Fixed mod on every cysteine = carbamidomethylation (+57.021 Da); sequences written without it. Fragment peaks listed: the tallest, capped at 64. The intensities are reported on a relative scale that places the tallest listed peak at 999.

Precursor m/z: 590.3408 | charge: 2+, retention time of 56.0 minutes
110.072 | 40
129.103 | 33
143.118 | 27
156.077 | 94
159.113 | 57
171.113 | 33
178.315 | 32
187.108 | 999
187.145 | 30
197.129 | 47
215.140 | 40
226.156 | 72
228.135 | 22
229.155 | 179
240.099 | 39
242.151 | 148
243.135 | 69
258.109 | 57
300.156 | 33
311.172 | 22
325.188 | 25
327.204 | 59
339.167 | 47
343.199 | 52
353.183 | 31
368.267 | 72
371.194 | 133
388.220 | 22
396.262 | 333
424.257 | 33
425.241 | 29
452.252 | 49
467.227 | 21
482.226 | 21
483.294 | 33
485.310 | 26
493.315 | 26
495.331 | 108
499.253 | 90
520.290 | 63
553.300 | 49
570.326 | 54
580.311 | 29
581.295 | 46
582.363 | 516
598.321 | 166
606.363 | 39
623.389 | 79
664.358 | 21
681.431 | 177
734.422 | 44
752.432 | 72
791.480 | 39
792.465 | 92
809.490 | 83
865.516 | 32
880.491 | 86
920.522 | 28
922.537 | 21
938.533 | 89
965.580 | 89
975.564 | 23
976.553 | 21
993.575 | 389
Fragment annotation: 143.118 -> internal GL-CO | 171.113 -> internal GL | 187.108 -> y2 | 197.129 -> internal VP | 215.140 -> internal LE-CO | 226.156 -> internal PK | 228.135 -> internal QV | 240.099 -> internal EQ-H2O | 242.151 -> b3 | 243.135 -> internal LE | 258.109 -> internal EQ | 300.156 -> internal GLE | 325.188 -> internal QVP | 343.199 -> a4 | 353.183 -> b4-H2O | 371.194 -> b4 | 396.262 -> internal PKGL | 482.226 -> b5-NH3 | 485.310 -> y5 | 493.315 -> internal PKGLP | 499.253 -> b5 | 570.326 -> a6 | 580.311 -> b6-H2O | 581.295 -> b6-NH3 | 582.363 -> y6 | 598.321 -> b6 | 681.431 -> y7 | 792.465 -> y8-NH3 | 809.490 -> y8 | 880.491 -> b9 | 920.522 -> y9-H2O | 938.533 -> y9 | 965.580 -> a10 | 975.564 -> b10-H2O | 976.553 -> b10-NH3 | 993.575 -> b10
Possible sequences: {"AGLEQVPKGLPA": 0.99}
PTMs: none
Elemental formula: C53H90N14O16
Theoretical neutral mass: 1178.6659 Da
Mass error: +1.0 ppm
Explained intensity: 75%
Bond coverage: 7 of 11
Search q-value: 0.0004
Protein's organism: Homo sapiens

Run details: This sample is of Homo sapiens origin. Conditions of this sample: method: Orbitrap Fusion Lumos, chymotrypsin digest, EThcD. Cleaved with chymotrypsin. Fragmented using HCD.